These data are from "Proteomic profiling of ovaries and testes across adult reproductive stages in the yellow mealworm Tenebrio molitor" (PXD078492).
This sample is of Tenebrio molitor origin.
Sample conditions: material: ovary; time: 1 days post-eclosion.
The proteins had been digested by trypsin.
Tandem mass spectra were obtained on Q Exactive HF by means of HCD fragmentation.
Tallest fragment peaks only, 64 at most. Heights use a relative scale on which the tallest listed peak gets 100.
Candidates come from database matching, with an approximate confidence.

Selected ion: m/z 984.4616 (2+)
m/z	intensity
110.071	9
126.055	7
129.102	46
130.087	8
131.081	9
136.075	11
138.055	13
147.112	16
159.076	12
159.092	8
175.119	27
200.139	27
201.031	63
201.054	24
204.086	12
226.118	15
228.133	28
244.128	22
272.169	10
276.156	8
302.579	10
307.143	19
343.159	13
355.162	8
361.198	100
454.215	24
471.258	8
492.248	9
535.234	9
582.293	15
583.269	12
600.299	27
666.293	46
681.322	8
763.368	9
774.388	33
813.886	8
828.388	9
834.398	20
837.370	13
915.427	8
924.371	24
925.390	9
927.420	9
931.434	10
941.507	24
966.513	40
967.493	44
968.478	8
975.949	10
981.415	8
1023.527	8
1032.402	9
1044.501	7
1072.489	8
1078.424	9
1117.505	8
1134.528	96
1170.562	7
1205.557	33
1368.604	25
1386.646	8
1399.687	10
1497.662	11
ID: NLDKEYAPISGNPDFC(+57.02)K
Certainty: 0.99
Next best: nothing close
Chemical formula: C86H130N22O29S; Calculated mass: 1966.9095 Da; Precursor error: -0.4 ppm; Bond coverage: 14 of 16; Protein's organism: Tenebrio molitor; Residues whose order the peaks leave open: N1-L2, G11-N12
What each peak is: 147.11 y1, 307.14 y2, 454.22 y3, 666.29 y5, 837.37 y7, 924.37 y8, 1134.53 y10, 1205.56 y11, 1368.60 y12, 1497.66 y13, 228.13 b2, 343.16 b3, 471.26 b4, 600.30 b5, 763.37 b6, 834.40 b7, 931.43 b8, 1399.69 b13, 129.10 y1-H2O, 130.09 y1-NH3, 1117.51 y10-NH3, 582.29 b5-H2O, 583.27 b5-NH3, 1170.56 b11-H2O, 200.14 a2, 975.95 prec-NH3²⁺, 244.13 int DK, 492.25 int KEYA, 136.08 imm. Y